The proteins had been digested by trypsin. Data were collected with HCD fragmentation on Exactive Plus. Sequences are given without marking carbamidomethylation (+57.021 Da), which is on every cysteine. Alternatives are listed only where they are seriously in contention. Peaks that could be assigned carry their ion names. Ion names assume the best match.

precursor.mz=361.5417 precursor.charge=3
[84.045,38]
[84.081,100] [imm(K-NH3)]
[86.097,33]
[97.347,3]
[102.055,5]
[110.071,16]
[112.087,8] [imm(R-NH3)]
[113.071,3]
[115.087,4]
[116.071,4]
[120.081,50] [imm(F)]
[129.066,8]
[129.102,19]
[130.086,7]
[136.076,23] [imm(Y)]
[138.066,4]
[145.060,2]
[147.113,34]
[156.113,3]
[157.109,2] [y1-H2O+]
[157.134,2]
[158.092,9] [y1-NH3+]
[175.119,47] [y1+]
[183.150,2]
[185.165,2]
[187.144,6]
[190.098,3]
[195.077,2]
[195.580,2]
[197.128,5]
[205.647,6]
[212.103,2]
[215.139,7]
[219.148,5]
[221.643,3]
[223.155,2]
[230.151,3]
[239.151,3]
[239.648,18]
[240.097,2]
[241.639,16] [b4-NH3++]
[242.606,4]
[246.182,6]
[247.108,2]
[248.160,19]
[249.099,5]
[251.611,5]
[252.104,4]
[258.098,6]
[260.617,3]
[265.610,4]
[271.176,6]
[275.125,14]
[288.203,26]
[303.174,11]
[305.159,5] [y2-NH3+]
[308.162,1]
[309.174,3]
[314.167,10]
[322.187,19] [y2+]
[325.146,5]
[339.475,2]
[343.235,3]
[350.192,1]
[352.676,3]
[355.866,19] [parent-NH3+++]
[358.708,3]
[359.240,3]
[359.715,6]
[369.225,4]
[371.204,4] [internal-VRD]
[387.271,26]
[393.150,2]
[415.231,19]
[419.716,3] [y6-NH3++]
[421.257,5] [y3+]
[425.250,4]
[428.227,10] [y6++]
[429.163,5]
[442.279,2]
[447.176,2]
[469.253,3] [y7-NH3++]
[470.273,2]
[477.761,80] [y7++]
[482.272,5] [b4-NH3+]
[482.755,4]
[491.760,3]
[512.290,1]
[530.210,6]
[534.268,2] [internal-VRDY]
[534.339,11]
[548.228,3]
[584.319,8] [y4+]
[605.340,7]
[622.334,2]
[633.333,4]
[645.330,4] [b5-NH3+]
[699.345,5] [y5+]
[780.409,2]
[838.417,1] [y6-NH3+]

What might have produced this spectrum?
KVRDYVFR
ID confidence: 0.99

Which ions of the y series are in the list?
y1, y2, y3, y4, y5, y6 and y7.

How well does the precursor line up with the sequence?
We calculate m/z 361.5417, so the error is 0.0 ppm.

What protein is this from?
Amino acid/amide ABC transporter substrate-binding protein, HAAT family (Moth_2502, Q2RFK5), residues 155 to 162; it is shared, with other genes numbering 2.